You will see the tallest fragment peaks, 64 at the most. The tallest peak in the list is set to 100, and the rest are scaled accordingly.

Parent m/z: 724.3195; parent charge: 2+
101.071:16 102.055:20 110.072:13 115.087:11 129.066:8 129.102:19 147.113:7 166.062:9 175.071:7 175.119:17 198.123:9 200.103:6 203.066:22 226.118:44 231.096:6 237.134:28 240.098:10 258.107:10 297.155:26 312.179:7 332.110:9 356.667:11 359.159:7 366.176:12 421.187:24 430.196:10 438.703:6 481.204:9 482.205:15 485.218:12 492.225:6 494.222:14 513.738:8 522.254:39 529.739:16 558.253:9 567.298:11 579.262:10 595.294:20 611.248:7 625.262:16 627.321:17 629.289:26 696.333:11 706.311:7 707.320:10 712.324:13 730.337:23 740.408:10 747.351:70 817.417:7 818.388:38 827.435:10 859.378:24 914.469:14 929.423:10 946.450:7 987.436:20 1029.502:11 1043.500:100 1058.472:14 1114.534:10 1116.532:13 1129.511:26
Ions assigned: 102.06 (E immonium) | 110.07 (H immonium) | 175.07 (a2+) | 175.12 (y1+) | 203.07 (b2+) | 312.18 (y2+) | 332.11 (b3+) | 627.32 (y5+) | 740.41 (y6+) | 827.44 (y7+) | 914.47 (y8+) | 1029.50 (y9+) | 1116.53 (y10+)
Best hit: SDESDSSLSEVHR
How sure: strong, 90%
Other contenders: nothing close
Modified residues: none
Chemical formula: C56H90N18O27
Monoisotopic mass: 1446.6223 Da
Precursor mass error: +1.5 ppm
Intensity explained: 16%
Bonds covered: 9 of 12
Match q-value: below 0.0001
Protein: Kinesin-like protein KIF21A (KIF21A, Q7Z4S6)
Residues: 1304-1316
Species: Homo sapiens
Precursor neutral mass: 1446.624 Da
Probably mixed in: KGEGDAATEQAAPQAPASSEEK [z=3] - 147.11 (y1+) | 558.25 (b6+) | 579.26 (y5+) | 629.29 (b7+) | 730.34 (b8+) | 747.35 (y7+) | 818.39 (y8+) | 859.38 (b9+) | 946.45 (y9+) | 987.44 (b10+) | 1043.50 (y10+) | 1058.47 (b11+) | 1114.53 (y11+) | 1129.51 (b12+)

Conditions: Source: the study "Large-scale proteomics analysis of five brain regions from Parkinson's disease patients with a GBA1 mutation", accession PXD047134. Organism of origin: Homo sapiens. Conditions of this sample: material: brain tissue; clinical group: idiopathic Parkinson's disease. Digestion was done with trypsin. The measurements used Q Exactive HF as the mass spectrometer and HCD for fragmentation.